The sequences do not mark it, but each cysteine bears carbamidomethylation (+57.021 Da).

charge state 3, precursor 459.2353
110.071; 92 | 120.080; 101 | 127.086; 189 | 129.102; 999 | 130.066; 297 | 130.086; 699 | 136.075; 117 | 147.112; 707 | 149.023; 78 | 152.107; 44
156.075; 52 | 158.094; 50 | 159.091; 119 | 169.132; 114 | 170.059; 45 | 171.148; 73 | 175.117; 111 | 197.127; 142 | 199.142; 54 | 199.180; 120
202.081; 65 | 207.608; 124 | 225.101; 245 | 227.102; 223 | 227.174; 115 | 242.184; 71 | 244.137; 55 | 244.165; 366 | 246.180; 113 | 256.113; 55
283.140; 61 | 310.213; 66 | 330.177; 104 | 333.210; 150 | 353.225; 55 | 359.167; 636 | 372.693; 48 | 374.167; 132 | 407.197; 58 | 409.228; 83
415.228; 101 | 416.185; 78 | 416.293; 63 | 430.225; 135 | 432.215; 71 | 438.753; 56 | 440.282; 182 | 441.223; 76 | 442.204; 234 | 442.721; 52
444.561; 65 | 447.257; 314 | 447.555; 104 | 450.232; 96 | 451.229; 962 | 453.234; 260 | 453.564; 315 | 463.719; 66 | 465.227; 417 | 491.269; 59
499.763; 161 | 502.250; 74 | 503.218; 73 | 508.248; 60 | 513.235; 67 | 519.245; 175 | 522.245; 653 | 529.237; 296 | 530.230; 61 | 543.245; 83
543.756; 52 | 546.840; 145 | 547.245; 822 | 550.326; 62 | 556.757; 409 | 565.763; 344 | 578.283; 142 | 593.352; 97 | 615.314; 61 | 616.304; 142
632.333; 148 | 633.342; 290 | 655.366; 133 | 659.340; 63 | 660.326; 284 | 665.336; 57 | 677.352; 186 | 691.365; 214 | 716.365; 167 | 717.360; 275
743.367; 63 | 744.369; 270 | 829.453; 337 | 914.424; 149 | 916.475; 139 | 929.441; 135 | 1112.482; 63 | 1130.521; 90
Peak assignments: y1-H2O = 129.102 | y1-NH3 = 130.086 | y1 = 147.112 | imm. W = 159.091 | internal LT[Dehydrated]-CO = 169.132 | internal LT[Dehydrated] = 197.127 | internal NS = 202.081 | b2 = 244.137 | y2 = 246.180 | y3 = 333.210 | b3 = 359.167 | y7^2+ = 415.228 | y4-NH3 = 430.225 | b4-H2O = 442.204 | y4 = 447.257 | y8-NH3^2+ = 450.232 | parent-H2O^3+ = 453.234 | parent-NH3^3+ = 453.564 | b8^2+ = 465.227 | b9-H2O^2+ = 513.235 | b9^2+ = 522.245 | b5-H2O = 529.237 | b5 = 547.245 | b10-H2O^2+ = 556.757 | b10^2+ = 565.763 | y5-H2O = 615.314 | y5-NH3 = 616.304 | a6 = 632.333 | y5 = 633.342 | b6 = 660.326 | y6 = 716.365 | b7 = 743.367 | y7 = 829.453 | y8 = 916.475 | b8 = 929.441 | b10 = 1130.521
Top candidate: RSDTSLT[Dehydrated]WNSVK, probability 0.90
Modifications: dehydration on T7
Calculated mass: 1374.6892 Da
Share of listed intensity explained: 57%
Cleavages seen: 10 of 11
Taxon: Homo sapiens
Measured neutral mass: 1374.684 Da

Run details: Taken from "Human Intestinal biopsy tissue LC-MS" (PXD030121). Material from Homo sapiens was analysed. Proteomic analysis of colon biopsy tissue from ulcerative colitis patients, comparing responders and non-responders to infliximab, and severe versus mild disease without infliximab history. The aim is to identify candidate drug targets and predictors of non-response to infliximab. Experimental condition: material: colon biopsy tissue; clinical group: severe ulcerative colitis; treatment: none (no infliximab history). Digestion of the proteins employed trypsin. Fragmentation by HCD; spectra measured on Orbitrap Exploris 480.